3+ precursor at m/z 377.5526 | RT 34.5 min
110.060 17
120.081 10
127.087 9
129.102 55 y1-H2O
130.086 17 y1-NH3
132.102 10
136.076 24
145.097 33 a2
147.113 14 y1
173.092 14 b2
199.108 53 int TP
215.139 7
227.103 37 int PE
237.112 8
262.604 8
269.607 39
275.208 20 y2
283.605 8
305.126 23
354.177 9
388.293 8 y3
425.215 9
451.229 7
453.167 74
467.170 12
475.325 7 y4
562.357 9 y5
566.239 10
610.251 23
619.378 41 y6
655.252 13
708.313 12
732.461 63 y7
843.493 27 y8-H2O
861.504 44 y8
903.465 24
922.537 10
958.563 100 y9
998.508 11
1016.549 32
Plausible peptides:
1) ATPELGSSLKK (99%)
PTMs: none
Calculated monoisotopic mass: 1129.6343 Da
Error: +1.5 ppm
Intensity explained: 57%
Protein's organism: Homo sapiens
Order not fixed by the main ion series: A1-T2

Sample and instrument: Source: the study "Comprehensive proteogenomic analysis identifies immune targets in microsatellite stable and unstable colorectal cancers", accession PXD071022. The sample was obtained from Homo sapiens. Recorded for this sample: material: primary tumor tissue (colon); clinical group: gastrointestinal stromal tumor; extract: HLA class I peptides (W6/32 immunoprecipitation). Undigested sample; no protease applied. Acquisition instrument: Orbitrap Ascend.